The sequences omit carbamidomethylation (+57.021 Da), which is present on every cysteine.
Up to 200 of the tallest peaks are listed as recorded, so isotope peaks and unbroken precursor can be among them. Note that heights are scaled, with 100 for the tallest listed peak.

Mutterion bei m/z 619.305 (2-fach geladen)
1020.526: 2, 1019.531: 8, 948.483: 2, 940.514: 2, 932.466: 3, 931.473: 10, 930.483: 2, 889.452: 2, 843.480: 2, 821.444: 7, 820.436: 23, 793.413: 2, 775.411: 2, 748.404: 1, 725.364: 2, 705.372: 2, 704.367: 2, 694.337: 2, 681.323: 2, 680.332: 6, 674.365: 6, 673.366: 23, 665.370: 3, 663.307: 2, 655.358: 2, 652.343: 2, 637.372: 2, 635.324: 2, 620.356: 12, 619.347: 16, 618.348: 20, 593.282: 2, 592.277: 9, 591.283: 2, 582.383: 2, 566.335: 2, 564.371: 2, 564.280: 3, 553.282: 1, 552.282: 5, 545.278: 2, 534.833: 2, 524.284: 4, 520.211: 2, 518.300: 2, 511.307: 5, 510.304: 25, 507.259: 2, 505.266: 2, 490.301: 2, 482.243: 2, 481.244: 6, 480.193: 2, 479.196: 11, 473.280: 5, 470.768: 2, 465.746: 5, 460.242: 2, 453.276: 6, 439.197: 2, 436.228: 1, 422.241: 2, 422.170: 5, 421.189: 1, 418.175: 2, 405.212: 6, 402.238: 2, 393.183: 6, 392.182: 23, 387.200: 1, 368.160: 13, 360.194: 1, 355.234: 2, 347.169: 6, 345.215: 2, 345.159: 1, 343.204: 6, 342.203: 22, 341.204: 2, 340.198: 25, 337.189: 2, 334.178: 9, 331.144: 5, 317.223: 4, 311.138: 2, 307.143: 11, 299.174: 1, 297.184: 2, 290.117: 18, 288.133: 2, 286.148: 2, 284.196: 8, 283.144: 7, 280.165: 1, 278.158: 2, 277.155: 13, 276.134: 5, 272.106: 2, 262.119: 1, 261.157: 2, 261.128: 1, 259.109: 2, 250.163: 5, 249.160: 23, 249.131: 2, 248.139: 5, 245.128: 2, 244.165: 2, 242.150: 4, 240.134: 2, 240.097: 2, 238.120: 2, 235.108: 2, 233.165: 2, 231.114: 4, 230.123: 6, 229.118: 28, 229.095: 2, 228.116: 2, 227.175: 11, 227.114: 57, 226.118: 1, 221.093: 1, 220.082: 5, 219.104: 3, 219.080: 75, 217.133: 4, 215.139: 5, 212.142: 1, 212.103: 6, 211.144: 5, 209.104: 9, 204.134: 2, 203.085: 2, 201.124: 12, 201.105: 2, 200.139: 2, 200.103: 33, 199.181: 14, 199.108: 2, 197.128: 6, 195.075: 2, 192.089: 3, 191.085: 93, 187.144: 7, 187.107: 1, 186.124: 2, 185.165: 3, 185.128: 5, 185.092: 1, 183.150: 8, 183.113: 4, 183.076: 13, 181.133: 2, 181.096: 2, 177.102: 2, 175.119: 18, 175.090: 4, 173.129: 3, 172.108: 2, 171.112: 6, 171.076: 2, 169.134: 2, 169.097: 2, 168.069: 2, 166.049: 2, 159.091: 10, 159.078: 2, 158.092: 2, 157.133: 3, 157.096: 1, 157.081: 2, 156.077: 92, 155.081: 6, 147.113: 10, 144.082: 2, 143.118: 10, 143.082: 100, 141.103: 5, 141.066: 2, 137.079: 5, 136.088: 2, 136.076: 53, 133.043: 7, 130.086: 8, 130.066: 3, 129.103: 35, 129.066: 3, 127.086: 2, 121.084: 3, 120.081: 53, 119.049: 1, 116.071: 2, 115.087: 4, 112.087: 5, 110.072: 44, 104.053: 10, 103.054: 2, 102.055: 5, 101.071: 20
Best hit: SMAQFYGLLAH (confidence 0.99)
Theoretical neutral mass: 1236.5961 Da
Matched intensity: 54%
Backbone bonds with an ion: 8 of 10
Precursor neutral mass: 1236.595 Da
Order not fixed by the main ion series: S1-M2, G7-L8
Matched peaks: y1 +H at 156.077 | y2 +A at 227.114 | y3 +L at 340.198 | y5 +GL at 510.304 | y6 +Y at 673.366 | y6^2 at 337.189 | y7 +F at 820.436 | y9 +AQ at 1019.531 | b2 +SM at 219.080 | b3 +A at 290.117 | b4 +Q at 418.175 | y2-H2O at 209.104 | y8-NH3 at 931.473 | b3-H2O at 272.106 | a2 at 191.085 | a3 at 262.119 | int(GL-CO) at 143.118 | int(LA-CO) at 157.133 | int(GL) at 171.112 | int(AQ-CO) at 172.108 | int(MA-CO) at 175.090 | int(LA) at 185.128 | int(LL-CO) at 199.181 | int(AQ) at 200.103 | int(MA) at 203.085 | int(YG) at 221.093 | int(LL) at 227.175 | int(QF-CO) at 248.139 | int(QF) at 276.134 | int(FY-CO) at 283.144 | int(GLL) at 284.196 | int(FY) at 311.138 | int(MAQ) at 331.144 | int(YGL) at 334.178 | int(AQF) at 347.169 | int(GLLA) at 355.234 | int(FYG) at 368.160 | int(QFY) at 439.197 | int(FYGL) at 481.244 | imm Q at 101.071 | imm M at 104.053 | imm H at 110.072 | imm F at 120.081 | imm Y at 136.076 | imm F M+1 at 121.084 | imm Y M+1 at 137.079 | y1 M+1 at 157.081 | a2 M+1 at 192.089 | int(AQ) M+1 at 201.105 | b2 M+1 at 220.082 | y2 M+1 at 228.116 | y3 M+1 at 341.204 | int(FYGL) M+1 at 482.243 | y5 M+1 at 511.307 | y6 M+1 at 674.365 | y7 M+1 at 821.444 | y9 M+1 at 1020.526

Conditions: The sample was taken from Homo sapiens. Fragmented using HCD.